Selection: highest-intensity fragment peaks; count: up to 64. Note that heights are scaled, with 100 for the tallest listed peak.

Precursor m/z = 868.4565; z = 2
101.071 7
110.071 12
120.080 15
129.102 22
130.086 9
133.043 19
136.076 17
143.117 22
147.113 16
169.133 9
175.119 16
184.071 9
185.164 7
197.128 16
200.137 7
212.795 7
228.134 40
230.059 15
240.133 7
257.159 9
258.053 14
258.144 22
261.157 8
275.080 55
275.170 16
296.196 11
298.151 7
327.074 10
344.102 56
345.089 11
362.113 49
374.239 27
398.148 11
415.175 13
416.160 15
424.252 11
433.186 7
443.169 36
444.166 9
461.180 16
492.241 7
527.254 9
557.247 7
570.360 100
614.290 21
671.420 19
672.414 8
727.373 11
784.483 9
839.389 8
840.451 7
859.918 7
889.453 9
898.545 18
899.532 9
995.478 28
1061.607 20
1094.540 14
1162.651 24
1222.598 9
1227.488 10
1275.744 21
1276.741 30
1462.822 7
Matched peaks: 101.071 Q immonium; 129.102 y1-H2O; 130.086 y1-NH3; 133.043 a1; 136.076 Y immonium; 147.113 y1; 169.133 int(PV-CO); 197.128 int(PV); 228.134 int(NL); 257.159 y2-H2O; 258.053 b2-NH3; 258.144 y2-NH3; 275.080 b2; 275.170 y2; 296.196 int(PVV); 344.102 b3-H2O; 345.089 b3-NH3; 362.113 b3; 374.239 y3; 424.252 int(PVVQ); 433.186 a4; 443.169 b4-H2O; 461.180 b4; 557.247 b5-NH3; 570.360 y5; 671.420 y6; 784.483 y7; 898.545 y8; 1061.607 y9; 1162.651 y10; 1275.744 y11; 1276.741 y11 isotope
Peptide call: C[Carbamidomethyl]NSVLTYNLTPVVQK
Estimated confidence: 0.99
Modified residues: carbamidomethylation on C1 | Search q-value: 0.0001 | Source protein: Lysosome-associated membrane glycoprotein 2 (Lamp2, P17047)

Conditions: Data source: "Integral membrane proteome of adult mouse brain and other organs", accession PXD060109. Species sampled: Mus musculus. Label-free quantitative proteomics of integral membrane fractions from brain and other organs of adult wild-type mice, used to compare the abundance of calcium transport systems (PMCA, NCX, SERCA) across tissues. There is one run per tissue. The sample: genotype: wild type; material: bladder; extract: integral membrane fraction (carbonate-extracted); time: adult. The digestion used trypsin.